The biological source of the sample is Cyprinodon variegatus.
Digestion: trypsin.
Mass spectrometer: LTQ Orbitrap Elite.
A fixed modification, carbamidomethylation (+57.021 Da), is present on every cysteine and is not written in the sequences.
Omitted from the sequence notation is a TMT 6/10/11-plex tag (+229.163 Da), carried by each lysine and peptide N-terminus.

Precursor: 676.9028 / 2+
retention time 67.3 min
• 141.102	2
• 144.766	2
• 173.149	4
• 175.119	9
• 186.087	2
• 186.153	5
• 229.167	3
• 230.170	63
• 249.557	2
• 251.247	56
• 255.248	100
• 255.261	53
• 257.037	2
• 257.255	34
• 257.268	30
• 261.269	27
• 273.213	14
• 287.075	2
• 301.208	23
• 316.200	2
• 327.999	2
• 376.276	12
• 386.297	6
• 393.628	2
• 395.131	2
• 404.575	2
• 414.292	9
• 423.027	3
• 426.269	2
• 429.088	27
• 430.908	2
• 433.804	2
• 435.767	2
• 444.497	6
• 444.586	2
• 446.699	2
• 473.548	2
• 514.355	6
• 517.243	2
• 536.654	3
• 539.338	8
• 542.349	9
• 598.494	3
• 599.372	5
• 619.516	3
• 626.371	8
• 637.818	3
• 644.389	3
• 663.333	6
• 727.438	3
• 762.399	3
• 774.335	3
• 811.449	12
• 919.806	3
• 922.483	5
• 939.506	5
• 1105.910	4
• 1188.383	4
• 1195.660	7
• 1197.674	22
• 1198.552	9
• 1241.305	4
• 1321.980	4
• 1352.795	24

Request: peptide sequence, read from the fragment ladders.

Precursor at m/z 676.9028 and 2+, hence neutral mass 1351.791 Da.

y-ion ladder, read starting at the C-terminus, from H2O plus a proton (19.018):
y1 376.276: +357.258 = K(+229.16)
y2 539.338: +163.062 = Y
y3 626.371: +87.033 = S
y5 811.449: +185.078 = possibly A + N, or G + Q
y6 939.506: +128.057 = Q
MH+ exceeds the last y ion by 413.29, corresponding to possibly A + L/I, after taking off the terminal +229.16

Reading from the N-terminal end, the b series starts at a proton (1.007):
b1 301.208: +300.201 = A with the terminal +229.16
b2 414.292: +113.084 = L/I
b3 542.349: +128.057 = Q
b4 599.372: +57.023 = G

b 599.372 plus y 626.371 differs from the neutral mass plus two protons by 128.06 = Q

Peptide match AIQGQSYK; calc. mass 1351.787 Da. The ladders do not distinguish L from I.

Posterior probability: 99%
Peak labels:
tag ion 230.170
a1 273.213
b1 301.208
y1 376.276
a2 386.297
b2 414.292
a3 514.355
y2 539.338
b3 542.349
b4 599.372
y3 626.371
y5 811.449
y6-NH3 922.483
y6 939.506
precursor 1352.795